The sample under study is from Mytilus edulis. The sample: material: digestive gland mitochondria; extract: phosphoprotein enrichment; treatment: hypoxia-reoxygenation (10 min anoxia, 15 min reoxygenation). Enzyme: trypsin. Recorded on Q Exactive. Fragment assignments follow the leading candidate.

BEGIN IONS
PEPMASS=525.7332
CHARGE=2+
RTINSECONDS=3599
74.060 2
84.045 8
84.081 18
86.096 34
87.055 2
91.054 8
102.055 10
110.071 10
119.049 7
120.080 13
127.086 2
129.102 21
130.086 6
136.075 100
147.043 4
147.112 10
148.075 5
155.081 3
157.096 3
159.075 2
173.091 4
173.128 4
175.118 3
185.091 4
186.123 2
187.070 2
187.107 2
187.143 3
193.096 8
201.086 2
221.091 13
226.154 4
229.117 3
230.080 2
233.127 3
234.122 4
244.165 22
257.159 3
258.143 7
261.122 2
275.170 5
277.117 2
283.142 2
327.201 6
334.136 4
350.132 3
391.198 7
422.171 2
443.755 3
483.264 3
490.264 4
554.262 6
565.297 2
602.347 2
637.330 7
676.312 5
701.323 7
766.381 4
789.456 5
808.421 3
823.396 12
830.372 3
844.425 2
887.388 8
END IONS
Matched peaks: 147.112 [y1 +K], 244.165 [y2 +P], 391.198 [y3 +M(+15.99)], 554.262 [y4 +Y], 701.323 [y5 +F], 830.372 [y6 +E], 887.388 [y7 +G], 221.091 [b2 +YG], 350.132 [b3 +E], 129.102 [y1-H2O], 130.086 [y1-NH3], 226.154 [y2-H2O], 327.201 [y3-CH4SO], 490.264 [y4-CH4SO], 637.330 [y5-CH4SO], 823.396 [y7-CH4SO], 193.096 [a2], 159.075 [GE-CO internal], 187.070 [GE internal], 277.117 [EF internal], 334.136 [GEF internal], 84.045 [E-H2O immonium], 84.081 [K-NH3 immonium], 102.055 [E immonium], 120.080 [F immonium], 136.075 [Y immonium]
Suggested sequence: YGEFYM(+15.99)PK [99%]
Modified residues: oxidation on M6 | Chemical formula: C50H67N9O14S | Calculated monoisotopic mass: 1049.4528 Da | Intensity explained: 64% | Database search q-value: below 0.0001 | Source protein: Vitellogenin (MEDL_8662, A0A8S3QDI8)